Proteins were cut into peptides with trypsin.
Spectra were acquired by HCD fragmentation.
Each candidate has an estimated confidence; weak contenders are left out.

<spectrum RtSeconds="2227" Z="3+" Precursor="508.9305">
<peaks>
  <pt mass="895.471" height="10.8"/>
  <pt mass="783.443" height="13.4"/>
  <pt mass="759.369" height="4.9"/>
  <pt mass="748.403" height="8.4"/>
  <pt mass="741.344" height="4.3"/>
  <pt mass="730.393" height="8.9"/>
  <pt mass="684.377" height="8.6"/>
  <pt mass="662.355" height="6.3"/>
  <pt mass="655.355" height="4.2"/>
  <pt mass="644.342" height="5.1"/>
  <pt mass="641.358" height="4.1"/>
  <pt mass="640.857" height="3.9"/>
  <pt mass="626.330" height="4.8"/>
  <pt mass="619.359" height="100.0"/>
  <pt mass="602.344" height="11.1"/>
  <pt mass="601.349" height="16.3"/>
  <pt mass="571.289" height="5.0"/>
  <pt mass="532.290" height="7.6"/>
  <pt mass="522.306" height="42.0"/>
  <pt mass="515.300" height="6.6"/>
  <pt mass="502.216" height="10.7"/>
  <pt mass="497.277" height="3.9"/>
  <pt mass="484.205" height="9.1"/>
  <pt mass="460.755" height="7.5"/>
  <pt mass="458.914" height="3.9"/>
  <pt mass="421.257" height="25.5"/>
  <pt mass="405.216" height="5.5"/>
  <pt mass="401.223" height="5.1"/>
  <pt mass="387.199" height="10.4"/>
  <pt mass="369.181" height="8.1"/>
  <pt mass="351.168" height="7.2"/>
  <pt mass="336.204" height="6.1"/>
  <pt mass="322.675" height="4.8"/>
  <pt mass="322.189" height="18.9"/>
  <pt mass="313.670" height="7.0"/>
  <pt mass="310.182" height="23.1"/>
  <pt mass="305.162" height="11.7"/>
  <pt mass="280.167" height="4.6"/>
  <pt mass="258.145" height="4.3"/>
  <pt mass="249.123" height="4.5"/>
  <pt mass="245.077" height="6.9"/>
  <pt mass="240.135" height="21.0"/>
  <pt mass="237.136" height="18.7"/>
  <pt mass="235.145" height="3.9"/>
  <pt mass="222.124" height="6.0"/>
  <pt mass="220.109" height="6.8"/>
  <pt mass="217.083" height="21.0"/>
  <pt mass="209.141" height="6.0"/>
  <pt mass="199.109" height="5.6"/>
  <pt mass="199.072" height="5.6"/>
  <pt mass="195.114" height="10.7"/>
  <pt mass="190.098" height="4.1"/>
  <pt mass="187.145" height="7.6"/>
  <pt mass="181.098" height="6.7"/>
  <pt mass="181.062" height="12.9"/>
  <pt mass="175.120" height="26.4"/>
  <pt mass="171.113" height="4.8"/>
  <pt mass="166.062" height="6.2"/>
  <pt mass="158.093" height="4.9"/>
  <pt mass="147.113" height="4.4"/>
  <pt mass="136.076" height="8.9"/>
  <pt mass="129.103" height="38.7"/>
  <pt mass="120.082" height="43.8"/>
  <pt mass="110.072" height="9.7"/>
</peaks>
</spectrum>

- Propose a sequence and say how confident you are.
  {"DEKEKFEPTVFR": "99%"}

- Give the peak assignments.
  120.082 (immonium F), 158.093 (y1-NH3+), 171.113 (int PT-CO), 175.120 (y1+), 181.098 (int PT-H2O), 199.109 (int PT), 217.083 (a2+), 240.135 (int EK-H2O), 245.077 (b2+), 258.145 (int EK), 305.162 (y2-NH3+), 310.182 (y5++), 322.189 (y2+), 405.216 (int EKF), 421.257 (y3+), 484.205 (b4-H2O+), 502.216 (b4+), 522.306 (y4+), 601.349 (y5-H2O+), 619.359 (y5+), 640.857 (y10++), 641.358 (y10++ iso1), 730.393 (y6-H2O+), 748.403 (y6+), 759.369 (b6-H2O+), 895.471 (y7+)